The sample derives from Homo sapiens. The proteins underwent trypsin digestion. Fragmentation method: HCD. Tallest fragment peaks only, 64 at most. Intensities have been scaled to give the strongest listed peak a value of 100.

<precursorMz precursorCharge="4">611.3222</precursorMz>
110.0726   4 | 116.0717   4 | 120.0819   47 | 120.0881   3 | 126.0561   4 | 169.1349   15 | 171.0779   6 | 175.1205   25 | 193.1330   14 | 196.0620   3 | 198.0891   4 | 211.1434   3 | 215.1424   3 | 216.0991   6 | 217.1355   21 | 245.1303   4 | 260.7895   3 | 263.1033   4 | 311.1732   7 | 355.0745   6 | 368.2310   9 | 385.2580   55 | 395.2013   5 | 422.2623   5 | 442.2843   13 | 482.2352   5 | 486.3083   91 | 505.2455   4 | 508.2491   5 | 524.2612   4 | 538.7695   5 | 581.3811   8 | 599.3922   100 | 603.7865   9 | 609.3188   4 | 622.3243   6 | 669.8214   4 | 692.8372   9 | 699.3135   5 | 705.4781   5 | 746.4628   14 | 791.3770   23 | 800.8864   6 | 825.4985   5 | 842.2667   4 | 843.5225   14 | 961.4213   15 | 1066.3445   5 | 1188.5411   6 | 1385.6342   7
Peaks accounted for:
110.0726	imm(H)
120.0819	imm(F)
175.1205	y1
193.1330	y3^2
198.0891	b2-18
215.1424	internal LT
216.0991	b2
217.1355	internal PF-28
245.1303	internal PF
263.1033	internal FD
311.1732	internal PVN
368.2310	y3-17
385.2580	y3
422.2623	y7^2
486.3083	y4
581.3811	y5-18
599.3922	y5
603.7865	b11-18^2
622.3243	b6-17
746.4628	y6
791.3770	b14-18^2
825.4985	y7-18
843.5225	y7
Proposed sequence: QSPVNIETSHMIFDPFLTPLR
Reliability: 0.90
Modifications: none; Intensity explained: 75%; Protein match: Carbonic anhydrase-related protein 10 (CA10, Q9NS85); Protein's organism: Homo sapiens; Observed mass: 2441.260 Da; Stretches of unproven order: Q1-S2, P3-D14, P19-L20